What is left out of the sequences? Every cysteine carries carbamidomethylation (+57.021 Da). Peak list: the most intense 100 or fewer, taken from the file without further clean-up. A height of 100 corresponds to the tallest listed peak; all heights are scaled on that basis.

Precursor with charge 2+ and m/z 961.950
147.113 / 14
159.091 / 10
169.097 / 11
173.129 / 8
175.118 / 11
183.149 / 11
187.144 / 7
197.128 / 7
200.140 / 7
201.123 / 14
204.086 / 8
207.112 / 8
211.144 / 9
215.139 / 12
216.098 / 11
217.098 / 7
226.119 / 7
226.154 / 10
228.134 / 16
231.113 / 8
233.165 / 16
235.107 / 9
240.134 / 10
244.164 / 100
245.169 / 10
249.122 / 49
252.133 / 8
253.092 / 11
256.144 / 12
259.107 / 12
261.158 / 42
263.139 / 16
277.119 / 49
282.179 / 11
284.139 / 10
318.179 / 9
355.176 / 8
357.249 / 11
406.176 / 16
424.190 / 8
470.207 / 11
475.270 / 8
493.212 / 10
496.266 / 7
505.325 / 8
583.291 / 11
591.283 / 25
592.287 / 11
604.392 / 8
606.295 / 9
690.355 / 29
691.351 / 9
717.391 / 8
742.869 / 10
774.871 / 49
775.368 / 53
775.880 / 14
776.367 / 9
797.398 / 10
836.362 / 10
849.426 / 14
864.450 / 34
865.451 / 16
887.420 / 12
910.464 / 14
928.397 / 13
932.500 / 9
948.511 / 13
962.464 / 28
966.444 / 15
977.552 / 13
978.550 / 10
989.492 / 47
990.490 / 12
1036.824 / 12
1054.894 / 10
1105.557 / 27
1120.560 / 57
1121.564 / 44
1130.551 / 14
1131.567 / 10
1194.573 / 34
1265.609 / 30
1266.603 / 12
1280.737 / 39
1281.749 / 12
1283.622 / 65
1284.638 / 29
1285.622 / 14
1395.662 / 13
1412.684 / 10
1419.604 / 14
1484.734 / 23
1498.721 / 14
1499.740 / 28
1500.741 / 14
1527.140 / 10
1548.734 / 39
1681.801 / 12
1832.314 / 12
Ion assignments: 244.164 = y2, 1283.622 = y11, 1120.560 = y10, 277.119 = b2, 249.122 = a2, 1121.564 = y10 isotope, 1265.609 = y11-H2O, 406.176 = b3-H2O, 147.113 = y1, 1498.721 = y13, 948.511 = y8, 1266.603 = y11-H2O isotope, 259.107 = b2-H2O, 357.249 = y3, 226.154 = y2-H2O, 245.169 = y2 isotope, 493.212 = b4-H2O, 424.190 = b3
Best candidate: EFFSQYGDVMDVFIPK with an M+1 precursor
Certainty: 65%
Other contenders: EFFSQ[+0.9840]YGDVMDVFIPK (25%)
The 1 Da shift has two readings: isotope or deamidation.
Species: Homo sapiens
Observed mass: 1921.885 Da (M+1 peak)

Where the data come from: Sample from Homo sapiens. Experimental condition: strain: HEK293T; material: virus-like particles; genotype: GAG-eDHFR bait; treatment: vehicle (DMSO). The digesting enzyme was trypsin. Dissociation method: HCD.